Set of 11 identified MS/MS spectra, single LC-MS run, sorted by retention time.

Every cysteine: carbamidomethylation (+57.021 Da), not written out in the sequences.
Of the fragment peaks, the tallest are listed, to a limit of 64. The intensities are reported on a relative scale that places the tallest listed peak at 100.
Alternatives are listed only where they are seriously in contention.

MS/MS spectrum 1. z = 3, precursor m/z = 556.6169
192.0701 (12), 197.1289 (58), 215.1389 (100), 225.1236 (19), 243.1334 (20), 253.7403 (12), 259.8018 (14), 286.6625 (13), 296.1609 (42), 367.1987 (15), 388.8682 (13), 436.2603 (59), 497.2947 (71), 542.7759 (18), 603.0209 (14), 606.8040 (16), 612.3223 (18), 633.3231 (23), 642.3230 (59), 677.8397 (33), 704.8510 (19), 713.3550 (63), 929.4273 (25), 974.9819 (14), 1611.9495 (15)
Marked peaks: y4 at 497.2947, y5 +D at 612.3223, y10²⁺ at 606.8040, y11²⁺ +A at 642.3230, y12²⁺ +A at 677.8397, y13²⁺ +A at 713.3550, b2 +EI at 243.1334, y11-H2O²⁺ at 633.3231, y13-NH3²⁺ at 704.8510, b2-H2O at 225.1236, b3-H2O at 296.1609, b4-H2O at 367.1987, a2 at 215.1389
Peptide candidates: {"EIAAAEIDKDDHRGK": 0.90}
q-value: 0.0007
From protein: Succinyl-CoA ligase beta subunit (sucC1, O67330)
Position in protein: 240-254
Observed mass: 1666.829 Da

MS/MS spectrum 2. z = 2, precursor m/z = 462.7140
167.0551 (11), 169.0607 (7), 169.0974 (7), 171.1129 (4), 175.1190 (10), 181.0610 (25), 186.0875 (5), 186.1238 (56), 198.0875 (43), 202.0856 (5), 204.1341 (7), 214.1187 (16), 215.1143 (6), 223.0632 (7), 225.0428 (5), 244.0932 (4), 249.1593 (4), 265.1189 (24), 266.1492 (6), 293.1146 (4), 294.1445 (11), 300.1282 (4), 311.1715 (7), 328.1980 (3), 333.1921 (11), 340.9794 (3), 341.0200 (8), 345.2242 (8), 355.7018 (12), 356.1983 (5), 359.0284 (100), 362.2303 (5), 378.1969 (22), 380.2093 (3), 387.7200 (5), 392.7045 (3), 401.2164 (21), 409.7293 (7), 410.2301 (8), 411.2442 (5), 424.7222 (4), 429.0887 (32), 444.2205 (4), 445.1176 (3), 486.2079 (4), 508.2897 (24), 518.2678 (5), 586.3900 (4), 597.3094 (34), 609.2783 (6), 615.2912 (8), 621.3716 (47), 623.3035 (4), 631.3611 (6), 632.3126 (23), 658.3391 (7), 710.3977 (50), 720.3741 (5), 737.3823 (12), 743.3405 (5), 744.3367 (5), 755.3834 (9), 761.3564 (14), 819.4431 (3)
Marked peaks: y2 +WK at 333.1921, y4 +GQ at 518.2678, y5 +N at 632.3126, y6 +E at 761.3564, b2 +YE at 293.1146, y3-NH3 at 444.2205, y5-NH3 at 615.2912, y6-H2O at 743.3405, y6-NH3 at 744.3367, a2 at 265.1189
Peptide candidates: {"YENGQWK": 0.90}
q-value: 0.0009
From protein: Glycosidase (aq_1142, O67215)
Position in protein: 155-161
Observed mass: 923.413 Da

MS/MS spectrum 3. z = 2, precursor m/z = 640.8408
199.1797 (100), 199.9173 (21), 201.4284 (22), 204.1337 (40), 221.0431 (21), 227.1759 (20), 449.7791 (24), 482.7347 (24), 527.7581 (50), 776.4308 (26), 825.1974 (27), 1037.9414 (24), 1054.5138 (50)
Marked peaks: y2 +GK at 204.1337, y7 at 776.4308, y9 +YD at 1054.5138, y9²⁺ at 527.7581, b2 +LI at 227.1759, b8²⁺ at 482.7347, a2 at 199.1797
Peptide candidates: {"LIYDHAHNIGK": 0.90}
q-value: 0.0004
From protein: tRNA-splicing ligase RtcB (rtcB, O66450)
Position in protein: 324-334
Observed mass: 1279.667 Da

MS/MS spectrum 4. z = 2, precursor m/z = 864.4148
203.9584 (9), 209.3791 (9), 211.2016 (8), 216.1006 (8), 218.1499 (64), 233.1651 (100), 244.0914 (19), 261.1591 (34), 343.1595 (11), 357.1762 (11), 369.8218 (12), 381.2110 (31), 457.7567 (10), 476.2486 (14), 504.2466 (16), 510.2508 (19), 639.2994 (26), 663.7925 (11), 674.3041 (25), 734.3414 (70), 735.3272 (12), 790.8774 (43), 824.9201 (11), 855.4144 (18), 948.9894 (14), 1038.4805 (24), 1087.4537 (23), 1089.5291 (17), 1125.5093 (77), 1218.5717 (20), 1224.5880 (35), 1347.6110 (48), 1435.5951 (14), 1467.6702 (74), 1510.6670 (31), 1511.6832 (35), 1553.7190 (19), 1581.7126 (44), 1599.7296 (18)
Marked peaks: y2 +AK at 218.1499, y3 +Y at 381.2110, y4 +E at 510.2508, y5 +E at 639.2994, y9 at 1038.4805, y10 +S at 1125.5093, y11 +V at 1224.5880, y14 +GGE at 1467.6702, y14²⁺ at 734.3414, y15²⁺ +L at 790.8774, b2 +FL at 261.1591, b5 +GGE at 504.2466, b11 at 1089.5291, b12 +E at 1218.5717, b13 +E at 1347.6110, b13²⁺ at 674.3041, b14 +Y at 1510.6670, b15 +A at 1581.7126, a2 at 233.1651, a5 at 476.2486, a15 at 1553.7190, parent-H2O²⁺ at 855.4144, internal-GGE at 244.0914, internal-GGEV at 343.1595, internal-LGGE at 357.1762, b14 iso1 at 1511.6832
Peptide candidates: {"FLGGEVSGARDEEYAK": 0.99}
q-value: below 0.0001
From protein: Methionine--tRNA ligase (metG, O67298)
Position in protein: 365-380
Observed mass: 1726.815 Da

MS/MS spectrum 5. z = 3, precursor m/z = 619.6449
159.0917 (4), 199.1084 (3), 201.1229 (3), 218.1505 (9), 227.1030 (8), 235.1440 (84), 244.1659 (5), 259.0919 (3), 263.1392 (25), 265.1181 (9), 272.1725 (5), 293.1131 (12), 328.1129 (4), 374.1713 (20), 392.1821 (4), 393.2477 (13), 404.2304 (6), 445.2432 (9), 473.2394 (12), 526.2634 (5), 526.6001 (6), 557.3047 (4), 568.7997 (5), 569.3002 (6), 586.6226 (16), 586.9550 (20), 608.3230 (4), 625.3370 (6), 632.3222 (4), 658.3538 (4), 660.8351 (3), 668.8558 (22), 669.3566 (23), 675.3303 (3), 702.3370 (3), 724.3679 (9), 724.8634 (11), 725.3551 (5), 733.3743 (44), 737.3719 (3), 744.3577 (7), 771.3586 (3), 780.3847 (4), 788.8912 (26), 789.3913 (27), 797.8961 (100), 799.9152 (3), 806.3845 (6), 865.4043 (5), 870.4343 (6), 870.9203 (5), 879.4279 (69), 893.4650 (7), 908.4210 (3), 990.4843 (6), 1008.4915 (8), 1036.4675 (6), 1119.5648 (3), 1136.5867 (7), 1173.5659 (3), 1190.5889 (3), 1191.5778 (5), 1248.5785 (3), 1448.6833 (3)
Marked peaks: y2 +AK at 218.1505, y3 +W at 404.2304, y5 +GF at 608.3230, y7 +RE at 893.4650, y8 +D at 1008.4915, y9 +K at 1136.5867, y9²⁺ at 568.7997, y10²⁺ +I at 625.3370, y11²⁺ +S at 668.8558, y12²⁺ +E at 733.3743, y13²⁺ +E at 797.8961, y14²⁺ +Y at 879.4279, y14³⁺ at 586.6226, b2 +VY at 263.1392, b3 +E at 392.1821, y2-NH3 at 201.1229, y8-H2O at 990.4843, y9-NH3 at 1119.5648, y12-H2O²⁺ at 724.3679, y12-NH3²⁺ at 724.8634, y13-H2O²⁺ at 788.8912, y13-NH3²⁺ at 789.3913, y14-NH3²⁺ at 870.9203, b3-H2O at 374.1713, a2 at 235.1440, internal-EE at 259.0919, internal-YE-CO at 265.1181, internal-YE at 293.1131, imm. W at 159.0917, y9²⁺ iso1 at 569.3002, y14³⁺ iso1 at 586.9550, y11²⁺ iso1 at 669.3566
Peptide candidates: {"VYEESIKDREGFWAK": 0.99}
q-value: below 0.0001
From protein: Propionate--CoA ligase (acs, O67872)
Position in protein: 34-48
Observed mass: 1855.913 Da

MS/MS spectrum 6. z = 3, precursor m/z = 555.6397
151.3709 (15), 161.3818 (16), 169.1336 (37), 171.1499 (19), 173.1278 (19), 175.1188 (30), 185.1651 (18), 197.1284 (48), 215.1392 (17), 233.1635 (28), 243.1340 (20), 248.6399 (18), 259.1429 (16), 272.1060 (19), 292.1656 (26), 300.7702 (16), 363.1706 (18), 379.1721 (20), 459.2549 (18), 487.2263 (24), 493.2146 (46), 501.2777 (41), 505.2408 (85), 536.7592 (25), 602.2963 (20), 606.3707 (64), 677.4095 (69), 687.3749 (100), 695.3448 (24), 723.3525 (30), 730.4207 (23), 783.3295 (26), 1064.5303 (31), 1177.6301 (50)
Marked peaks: y5 at 606.3707, y6 +A at 677.4095, y9 +EEE at 1064.5303, y10 +L at 1177.6301, y12²⁺ +PV at 687.3749, b2 +KY at 292.1656, b6 at 730.4207
Peptide candidates: {"KYPVLEEEAGFVRK": 0.90}
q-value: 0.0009
From protein: Uncharacterized protein (aq_1333, O67352)
Position in protein: 181-194
Observed mass: 1663.897 Da

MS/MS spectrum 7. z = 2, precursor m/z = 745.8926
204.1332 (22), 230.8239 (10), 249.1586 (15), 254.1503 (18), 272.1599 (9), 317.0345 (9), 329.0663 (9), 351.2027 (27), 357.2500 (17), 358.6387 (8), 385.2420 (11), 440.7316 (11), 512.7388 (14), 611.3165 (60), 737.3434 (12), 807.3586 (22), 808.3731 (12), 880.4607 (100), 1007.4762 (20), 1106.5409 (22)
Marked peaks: y2 +GK at 204.1332, y3 +F at 351.2027, y5 +PY at 611.3165, b8 at 880.4607, b8²⁺ at 440.7316, y9-NH3 at 1007.4762, y10-NH3 at 1106.5409
Peptide candidates: {"RPNVQIGDPYFGK": 0.90}
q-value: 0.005
From protein: Phosphoribosylformylglycinamidine synthase subunit PurL (purL, O67691)
Position in protein: 228-240
Observed mass: 1489.771 Da

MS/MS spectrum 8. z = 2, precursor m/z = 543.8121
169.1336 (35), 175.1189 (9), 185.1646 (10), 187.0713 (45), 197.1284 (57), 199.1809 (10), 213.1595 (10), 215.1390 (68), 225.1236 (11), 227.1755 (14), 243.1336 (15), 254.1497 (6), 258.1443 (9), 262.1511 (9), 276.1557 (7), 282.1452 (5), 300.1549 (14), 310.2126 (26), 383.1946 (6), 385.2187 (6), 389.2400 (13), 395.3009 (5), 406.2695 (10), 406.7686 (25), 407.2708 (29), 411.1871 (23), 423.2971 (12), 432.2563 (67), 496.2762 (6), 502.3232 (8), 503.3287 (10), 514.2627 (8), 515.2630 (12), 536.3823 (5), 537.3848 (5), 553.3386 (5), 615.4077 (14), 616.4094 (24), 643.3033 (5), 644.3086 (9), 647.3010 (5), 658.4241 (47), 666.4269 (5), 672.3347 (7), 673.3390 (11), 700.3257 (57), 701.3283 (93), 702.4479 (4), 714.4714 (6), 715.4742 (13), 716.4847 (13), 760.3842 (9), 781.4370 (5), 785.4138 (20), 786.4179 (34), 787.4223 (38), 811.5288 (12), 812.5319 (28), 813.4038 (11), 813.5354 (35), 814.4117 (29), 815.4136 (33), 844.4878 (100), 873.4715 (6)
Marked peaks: y1 +R at 175.1189, y2 +S at 262.1511, y4 +GL at 432.2563, y6 +IL at 658.4241, y8 +GE at 844.4878, b2 +EI at 243.1336, b3 +G at 300.1549, b2-H2O at 225.1236, b3-H2O at 282.1452, b4-H2O at 411.1871, a2 at 215.1390, internal-GLS at 258.1443
Peptide candidates: {"EIGEILGLSR": 0.95}
Observed mass: 1085.610 Da

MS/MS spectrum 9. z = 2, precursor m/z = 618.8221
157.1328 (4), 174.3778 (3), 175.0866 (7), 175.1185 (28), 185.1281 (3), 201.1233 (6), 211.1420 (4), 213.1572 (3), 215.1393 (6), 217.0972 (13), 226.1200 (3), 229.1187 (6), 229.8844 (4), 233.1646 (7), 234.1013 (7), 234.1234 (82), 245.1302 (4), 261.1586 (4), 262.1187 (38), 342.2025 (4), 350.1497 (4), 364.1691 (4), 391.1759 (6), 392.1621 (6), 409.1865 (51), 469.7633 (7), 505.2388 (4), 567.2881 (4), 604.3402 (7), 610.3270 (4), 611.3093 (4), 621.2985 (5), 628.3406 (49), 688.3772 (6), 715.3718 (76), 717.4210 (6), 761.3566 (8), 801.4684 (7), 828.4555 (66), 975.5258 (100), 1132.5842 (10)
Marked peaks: y1 +R at 175.1185, y5 at 628.3406, y6 +S at 715.3718, y7 +L at 828.4555, y8 +F at 975.5258, b2 +NF at 262.1187, b3 +F at 409.1865, y5-H2O at 610.3270, y5-NH3 at 611.3093, b3-H2O at 391.1759, b3-NH3 at 392.1621, b4-NH3 at 505.2388, a2 at 234.1234, internal-LS at 201.1233, internal-PQ at 226.1200, internal-ID at 229.1187, internal-FL-CO at 233.1646, internal-FL at 261.1586
Peptide candidates: {"NFFLSPQIDR": 0.99}
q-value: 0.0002
From protein: ATP synthase subunit delta (atpH, O67527)
Position in protein: 48-57
Observed mass: 1235.630 Da

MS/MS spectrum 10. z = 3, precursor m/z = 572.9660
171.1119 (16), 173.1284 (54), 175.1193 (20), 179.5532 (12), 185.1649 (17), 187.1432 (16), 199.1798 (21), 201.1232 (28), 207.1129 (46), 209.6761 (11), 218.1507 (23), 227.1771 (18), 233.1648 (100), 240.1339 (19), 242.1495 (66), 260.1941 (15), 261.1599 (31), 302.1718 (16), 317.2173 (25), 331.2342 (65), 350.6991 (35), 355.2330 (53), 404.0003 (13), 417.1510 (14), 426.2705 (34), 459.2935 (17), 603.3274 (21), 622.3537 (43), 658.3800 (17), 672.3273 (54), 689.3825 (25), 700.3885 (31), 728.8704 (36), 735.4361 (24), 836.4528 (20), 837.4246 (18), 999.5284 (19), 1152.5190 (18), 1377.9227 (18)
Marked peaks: y3 +LGK at 317.2173, y6 +KED at 689.3825, y7 +F at 836.4528, y12²⁺ at 672.3273, y13²⁺ +L at 728.8704, b2 +FL at 261.1599, a2 at 233.1648
Peptide candidates: {"FLLSGEAYFKEDLGK": 0.90}
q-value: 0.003
From protein: Arginine--tRNA ligase (argS, O67068)
Position in protein: 96-110
Observed mass: 1715.876 Da

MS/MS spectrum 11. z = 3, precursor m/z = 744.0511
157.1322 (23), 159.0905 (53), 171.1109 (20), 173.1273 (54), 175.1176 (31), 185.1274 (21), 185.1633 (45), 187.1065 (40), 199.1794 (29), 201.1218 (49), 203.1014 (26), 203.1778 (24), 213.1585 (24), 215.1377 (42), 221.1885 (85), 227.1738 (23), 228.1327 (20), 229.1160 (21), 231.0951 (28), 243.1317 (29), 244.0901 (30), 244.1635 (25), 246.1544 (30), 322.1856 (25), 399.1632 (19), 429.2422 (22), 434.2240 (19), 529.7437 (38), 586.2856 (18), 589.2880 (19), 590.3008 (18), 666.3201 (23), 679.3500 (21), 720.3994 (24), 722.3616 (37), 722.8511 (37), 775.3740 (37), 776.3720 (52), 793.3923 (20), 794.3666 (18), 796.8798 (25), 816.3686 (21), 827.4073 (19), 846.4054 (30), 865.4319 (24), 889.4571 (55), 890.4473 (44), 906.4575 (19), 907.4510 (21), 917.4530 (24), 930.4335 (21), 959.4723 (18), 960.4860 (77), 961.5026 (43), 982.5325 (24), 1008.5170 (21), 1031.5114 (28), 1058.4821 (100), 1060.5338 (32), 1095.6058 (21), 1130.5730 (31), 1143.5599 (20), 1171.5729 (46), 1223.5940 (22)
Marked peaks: y4 at 434.2240, y7 +NDL at 776.3720, y8 +I at 889.4571, y9 +A at 960.4860, b9 at 1058.4821, b9²⁺ at 529.7437, b10 +I at 1171.5729, b10²⁺ at 586.2856, y2-NH3 at 201.1218, y16-NH3²⁺ at 906.4575, b16-NH3²⁺ at 890.4473, imm. W at 159.0905
Peptide candidates: {"ASWGREEIEIVAINDLTDAK": 0.90}
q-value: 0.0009
From protein: Glyceraldehyde-3-phosphate dehydrogenase (gap, O67161)
Position in protein: 20-39
Observed mass: 2229.131 Da

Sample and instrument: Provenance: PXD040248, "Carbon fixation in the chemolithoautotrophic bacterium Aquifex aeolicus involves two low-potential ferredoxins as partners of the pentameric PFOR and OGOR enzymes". Taxonomy: Aquifex aeolicus. The sample: strain: VF5; material: cells; medium: SME mineral medium with H2/CO2 and thiosulfate; time: late exponential phase; extract: soluble fraction. Cleavage enzyme: trypsin. MS instrument: Q Exactive | fragmentation: HCD.